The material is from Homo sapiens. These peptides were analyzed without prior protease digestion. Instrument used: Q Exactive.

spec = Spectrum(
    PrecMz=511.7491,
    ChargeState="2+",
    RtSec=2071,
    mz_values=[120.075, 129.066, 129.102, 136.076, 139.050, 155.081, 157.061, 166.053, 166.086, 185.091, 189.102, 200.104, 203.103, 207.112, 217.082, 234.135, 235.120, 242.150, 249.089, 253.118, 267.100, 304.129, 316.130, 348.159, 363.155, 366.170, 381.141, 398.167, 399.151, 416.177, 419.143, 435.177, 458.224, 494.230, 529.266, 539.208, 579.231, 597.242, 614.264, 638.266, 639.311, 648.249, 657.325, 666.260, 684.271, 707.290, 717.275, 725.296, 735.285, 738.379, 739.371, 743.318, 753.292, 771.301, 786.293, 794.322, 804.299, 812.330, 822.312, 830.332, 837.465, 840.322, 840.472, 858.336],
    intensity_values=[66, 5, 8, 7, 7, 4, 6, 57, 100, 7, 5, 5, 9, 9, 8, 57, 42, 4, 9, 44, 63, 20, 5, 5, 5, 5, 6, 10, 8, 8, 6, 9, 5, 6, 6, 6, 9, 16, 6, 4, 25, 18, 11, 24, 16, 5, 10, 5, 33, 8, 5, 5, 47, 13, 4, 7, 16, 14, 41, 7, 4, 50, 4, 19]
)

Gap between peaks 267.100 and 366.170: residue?
The gap is 99.070, which matches valine (V), residue mass 99.068.

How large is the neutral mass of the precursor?
1021.484 Da, obtained as 2 × (m/z − 1.00728).

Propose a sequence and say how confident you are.
QASEIQVTM(ox) [0.99]

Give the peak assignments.
267.100 (y2); 166.053 (y1); 639.311 (b6-H2O); 657.325 (b6); 398.167 (b4-H2O); 203.103 (y2-CH4SO); 249.089 (y2-H2O); 399.151 (b4-NH3); 738.379 (b7-H2O); 416.177 (b4); 529.266 (b5); 494.230 (y4); 366.170 (y3); 458.224 (SEIQ internal); 200.104 (b2); 739.371 (b7-NH3); 348.159 (y3-H2O)

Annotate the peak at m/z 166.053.
You are looking at y1 at m/z 166.053, which corresponds to the last residue (M), charge 1+.

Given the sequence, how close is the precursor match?
Taking 511.7448 as the calculated m/z, the error equals +8.4 ppm.

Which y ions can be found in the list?
y1, y2, y3 and y4.

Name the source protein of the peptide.
Tyrosine-protein kinase RYK (RYK, P34925), residues 369 to 377.